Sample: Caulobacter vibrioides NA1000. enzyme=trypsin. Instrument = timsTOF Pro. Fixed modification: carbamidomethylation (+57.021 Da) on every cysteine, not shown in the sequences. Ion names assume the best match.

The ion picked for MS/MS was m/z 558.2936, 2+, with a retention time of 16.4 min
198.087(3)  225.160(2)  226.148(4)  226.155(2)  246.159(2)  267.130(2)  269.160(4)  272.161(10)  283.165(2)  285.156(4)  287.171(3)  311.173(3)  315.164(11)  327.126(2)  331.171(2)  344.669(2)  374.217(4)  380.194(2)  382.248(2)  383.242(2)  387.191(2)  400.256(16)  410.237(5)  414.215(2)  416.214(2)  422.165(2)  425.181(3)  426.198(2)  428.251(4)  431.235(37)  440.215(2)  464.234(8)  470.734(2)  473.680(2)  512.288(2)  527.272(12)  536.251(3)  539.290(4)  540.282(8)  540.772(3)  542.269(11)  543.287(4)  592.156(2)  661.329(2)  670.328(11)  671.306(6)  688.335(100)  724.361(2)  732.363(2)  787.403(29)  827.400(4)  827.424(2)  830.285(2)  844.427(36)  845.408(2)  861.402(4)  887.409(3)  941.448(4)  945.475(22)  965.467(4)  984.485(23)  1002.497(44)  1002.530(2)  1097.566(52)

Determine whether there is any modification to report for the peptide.
No modification to report.

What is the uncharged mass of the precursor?
The neutral mass is 1114.573 Da, from (m/z − 1.00728) × 2.

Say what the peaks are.
246.16 y2+ +AR, 374.22 y4+ +GA, 431.24 y5+ +G, 688.34 y7+ +EQ, 344.67 y7++, 787.40 y8+ +V, 844.43 y9+ +G, 945.48 y10+ +T, 1002.50 y11+ +G, 272.16 b3+ +IGT, 428.25 b5+ +GV, 414.22 y5-NH3+, 542.27 y6-NH3+, 670.33 y7-H2O+, 671.31 y7-NH3+, 827.40 y9-NH3+, 464.23 y10-H2O++, 984.49 y11-H2O+, 311.17 b4-H2O+, 410.24 b5-H2O+, 539.29 b6-H2O+, 724.36 b8-H2O+, 400.26 a5+, 315.16 internal-GTGV

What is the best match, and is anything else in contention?
IGTGVEQGGAAR
Certainty: 99%
Other candidates: none found

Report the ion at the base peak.
m/z 688.335 is due to y7+, that is, the last 7 residues (EQGGAAR), charge 1+.